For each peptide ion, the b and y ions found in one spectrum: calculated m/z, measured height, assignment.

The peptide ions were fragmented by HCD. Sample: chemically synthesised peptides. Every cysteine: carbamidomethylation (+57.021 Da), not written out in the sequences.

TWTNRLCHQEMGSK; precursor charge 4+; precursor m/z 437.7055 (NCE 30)
MZ = 147.113; ab = 522; id = y1+,
MZ = 234.145; ab = 57; id = y2+,
MZ = 288.134; ab = 210; id = b2+,
MZ = 291.166; ab = 146; id = y3+,
MZ = 408.687; ab = 40; id = y7++,
MZ = 422.207; ab = 208; id = y4+,
MZ = 453.880; ab = 57; id = y11+++,
MZ = 487.563; ab = 999; id = y12+++,
MZ = 549.589; ab = 156; id = y13+++,
MZ = 551.249; ab = 190; id = y5+,
MZ = 679.308; ab = 189; id = y6+,
MZ = 680.316; ab = 162; id = y11++,
MZ = 730.840; ab = 227; id = y12++,
MZ = 772.410; ab = 141; id = b6+

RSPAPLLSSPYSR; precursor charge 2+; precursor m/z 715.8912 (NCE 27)
MZ = 175.119; ab = 829; id = y1+,
MZ = 244.140; ab = 683; id = b2+,
MZ = 262.151; ab = 139; id = y2+,
MZ = 412.230; ab = 299; id = b4+,
MZ = 510.280; ab = 217; id = y9++,
MZ = 522.267; ab = 162; id = y4+,
MZ = 622.367; ab = 174; id = b6+,
MZ = 696.331; ab = 254; id = y6+,
MZ = 735.451; ab = 389; id = b7+,
MZ = 822.483; ab = 256; id = b8+,
MZ = 909.515; ab = 457; id = b9+,
MZ = 1169.631; ab = 323; id = b11+,
MZ = 1187.642; ab = 877; id = y11+,
MZ = 1256.663; ab = 406; id = b12+,
MZ = 1274.674; ab = 999; id = y12+

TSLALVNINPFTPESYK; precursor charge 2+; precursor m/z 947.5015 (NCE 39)
MZ = 147.113; ab = 183; id = y1+,
MZ = 189.087; ab = 79; id = b2+,
MZ = 302.171; ab = 220; id = b3+,
MZ = 310.176; ab = 138; id = y2+,
MZ = 373.208; ab = 308; id = b4+,
MZ = 397.208; ab = 274; id = y3+,
MZ = 486.292; ab = 58; id = b5+,
MZ = 526.251; ab = 55; id = y4+,
MZ = 623.304; ab = 999; id = y5+,
MZ = 724.351; ab = 192; id = y6+,
MZ = 968.472; ab = 415; id = y8+,
MZ = 1082.515; ab = 174; id = y9+

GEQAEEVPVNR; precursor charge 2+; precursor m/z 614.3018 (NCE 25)
MZ = 175.119; ab = 26; id = y1+,
MZ = 187.071; ab = 116; id = b2+,
MZ = 289.162; ab = 38; id = y2+,
MZ = 315.130; ab = 232; id = b3+,
MZ = 386.167; ab = 152; id = b4+,
MZ = 388.230; ab = 19; id = y3+,
MZ = 485.283; ab = 999; id = y4+,
MZ = 515.210; ab = 96; id = b5+,
MZ = 521.270; ab = 144; id = y9++,
MZ = 584.352; ab = 266; id = y5+,
MZ = 585.791; ab = 2; id = y10++,
MZ = 644.252; ab = 106; id = b6+,
MZ = 713.394; ab = 332; id = y6+,
MZ = 743.321; ab = 202; id = b7+,
MZ = 840.373; ab = 9; id = b8+,
MZ = 842.437; ab = 347; id = y7+,
MZ = 913.474; ab = 328; id = y8+,
MZ = 939.442; ab = 9; id = b9+,
MZ = 1041.532; ab = 34; id = y9+,
MZ = 1053.485; ab = 6; id = b10+

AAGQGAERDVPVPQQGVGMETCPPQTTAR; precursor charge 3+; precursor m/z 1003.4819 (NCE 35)
MZ = 175.119; ab = 163; id = y1+,
MZ = 347.204; ab = 73; id = y3+,
MZ = 385.711; ab = 139; id = y7++,
MZ = 448.251; ab = 112; id = y4+,
MZ = 673.363; ab = 107; id = y6+,
MZ = 741.364; ab = 103; id = b8+,
MZ = 770.416; ab = 933; id = y7+,
MZ = 856.391; ab = 373; id = b9+,
MZ = 929.433; ab = 142; id = y17++,
MZ = 930.446; ab = 304; id = y8+,
MZ = 955.459; ab = 297; id = b10+,
MZ = 1031.494; ab = 393; id = y9+,
MZ = 1151.580; ab = 999; id = b12+,
MZ = 1160.536; ab = 253; id = y10+,
MZ = 1348.598; ab = 579; id = y12+,
MZ = 1447.667; ab = 97; id = y13+,
MZ = 1504.688; ab = 264; id = y14+,
MZ = 1632.747; ab = 79; id = y15+

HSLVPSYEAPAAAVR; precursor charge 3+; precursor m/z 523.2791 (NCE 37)
MZ = 175.119; ab = 135; id = y1+,
MZ = 225.098; ab = 145; id = b2+,
MZ = 267.655; ab = 10; id = b5++,
MZ = 274.187; ab = 15; id = y2+,
MZ = 292.679; ab = 338; id = y6++,
MZ = 311.171; ab = 120; id = b6++,
MZ = 328.198; ab = 34; id = y7++,
MZ = 338.182; ab = 160; id = b3+,
MZ = 345.224; ab = 52; id = y3+,
MZ = 416.262; ab = 203; id = y4+,
MZ = 437.251; ab = 538; id = b4+,
MZ = 457.224; ab = 15; id = b8++,
MZ = 487.299; ab = 300; id = y5+,
MZ = 534.303; ab = 10; id = b5+,
MZ = 584.352; ab = 999; id = y6+,
MZ = 621.336; ab = 180; id = b6+,
MZ = 655.389; ab = 257; id = y7+,
MZ = 784.399; ab = 225; id = b7+,
MZ = 913.441; ab = 70; id = b8+,
MZ = 947.495; ab = 25; id = y9+,
MZ = 984.479; ab = 18; id = b9+,
MZ = 1034.526; ab = 15; id = y10+

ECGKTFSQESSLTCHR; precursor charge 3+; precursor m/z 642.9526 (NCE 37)
MZ = 175.119; ab = 854; id = y1+,
MZ = 287.132; ab = 66; id = y4++,
MZ = 290.081; ab = 62; id = b2+,
MZ = 312.178; ab = 141; id = y2+,
MZ = 472.209; ab = 420; id = y3+,
MZ = 573.256; ab = 999; id = y4+,
MZ = 576.245; ab = 66; id = b5+,
MZ = 686.340; ab = 493; id = y5+,
MZ = 773.372; ab = 610; id = y6+,
MZ = 860.404; ab = 893; id = y7+,
MZ = 989.447; ab = 316; id = y8+,
MZ = 1117.505; ab = 36; id = y9+,
MZ = 1204.537; ab = 58; id = y10+

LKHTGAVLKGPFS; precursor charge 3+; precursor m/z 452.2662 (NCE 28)
MZ = 106.050; ab = 847; id = y1+,
MZ = 240.650; ab = 24; id = b4++,
MZ = 242.186; ab = 223; id = b2+,
MZ = 253.118; ab = 168; id = y2+,
MZ = 269.161; ab = 80; id = b5++,
MZ = 304.679; ab = 375; id = b6++,
MZ = 324.689; ab = 87; id = y6++,
MZ = 350.171; ab = 119; id = y3+,
MZ = 354.214; ab = 557; id = b7++,
MZ = 374.224; ab = 62; id = y7++,
MZ = 379.245; ab = 123; id = b3+,
MZ = 407.193; ab = 358; id = y4+,
MZ = 409.742; ab = 10; id = y8++,
MZ = 410.756; ab = 126; id = b8++,
MZ = 438.253; ab = 20; id = y9++,
MZ = 474.803; ab = 72; id = b9++,
MZ = 480.293; ab = 78; id = b4+,
MZ = 503.314; ab = 127; id = b10++,
MZ = 535.287; ab = 637; id = y5+,
MZ = 537.314; ab = 59; id = b5+,
MZ = 551.840; ab = 147; id = b11++,
MZ = 557.306; ab = 160; id = y11++,
MZ = 608.352; ab = 463; id = b6+,
MZ = 621.354; ab = 270; id = y12++,
MZ = 625.374; ab = 537; id = b12++,
MZ = 648.372; ab = 999; id = y6+,
MZ = 707.420; ab = 319; id = b7+,
MZ = 747.440; ab = 173; id = y7+,
MZ = 818.477; ab = 38; id = y8+,
MZ = 820.504; ab = 166; id = b8+,
MZ = 875.499; ab = 41; id = y9+,
MZ = 948.599; ab = 25; id = b9+,
MZ = 976.546; ab = 24; id = y10+,
MZ = 1005.620; ab = 13; id = b10+

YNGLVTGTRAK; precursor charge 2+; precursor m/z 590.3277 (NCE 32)
MZ = 147.113; ab = 33; id = y1+,
MZ = 218.150; ab = 17; id = y2+,
MZ = 278.114; ab = 279; id = b2+,
MZ = 335.135; ab = 511; id = b3+,
MZ = 366.722; ab = 47; id = y7++,
MZ = 374.251; ab = 19; id = y3+,
MZ = 423.264; ab = 16; id = y8++,
MZ = 448.219; ab = 106; id = b4+,
MZ = 451.775; ab = 119; id = y9++,
MZ = 475.299; ab = 30; id = y4+,
MZ = 508.796; ab = 115; id = y10++,
MZ = 532.320; ab = 302; id = y5+,
MZ = 547.287; ab = 10; id = b5+,
MZ = 633.368; ab = 999; id = y6+,
MZ = 648.335; ab = 10; id = b6+,
MZ = 732.436; ab = 903; id = y7+,
MZ = 845.520; ab = 120; id = y8+,
MZ = 902.542; ab = 504; id = y9+,
MZ = 962.505; ab = 21; id = b9+,
MZ = 1016.585; ab = 85; id = y10+,
MZ = 1033.542; ab = 19; id = b10+

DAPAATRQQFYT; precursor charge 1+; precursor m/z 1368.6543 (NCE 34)
MZ = 283.129; ab = 108; id = y2+,
MZ = 284.124; ab = 328; id = b3+,
MZ = 355.161; ab = 484; id = b4+,
MZ = 426.198; ab = 541; id = b5+,
MZ = 527.246; ab = 284; id = b6+,
MZ = 558.256; ab = 90; id = y4+,
MZ = 683.347; ab = 999; id = b7+,
MZ = 686.314; ab = 101; id = y5+,
MZ = 811.406; ab = 342; id = b8+,
MZ = 842.416; ab = 203; id = y6+,
MZ = 939.464; ab = 141; id = b9+,
MZ = 943.463; ab = 71; id = y7+,
MZ = 1086.533; ab = 216; id = b10+,
MZ = 1182.590; ab = 110; id = y10+,
MZ = 1253.627; ab = 985; id = y11+

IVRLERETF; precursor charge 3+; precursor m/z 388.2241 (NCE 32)
MZ = 166.086; ab = 137; id = y1+,
MZ = 267.134; ab = 34; id = y2+,
MZ = 369.261; ab = 20; id = b3+,
MZ = 384.248; ab = 21; id = b6++,
MZ = 448.769; ab = 37; id = b7++,
MZ = 475.756; ab = 162; id = y7++,
MZ = 499.293; ab = 24; id = b8++,
MZ = 525.291; ab = 999; id = y8++,
MZ = 552.278; ab = 34; id = y4+,
MZ = 681.320; ab = 32; id = y5+,
MZ = 794.404; ab = 87; id = y6+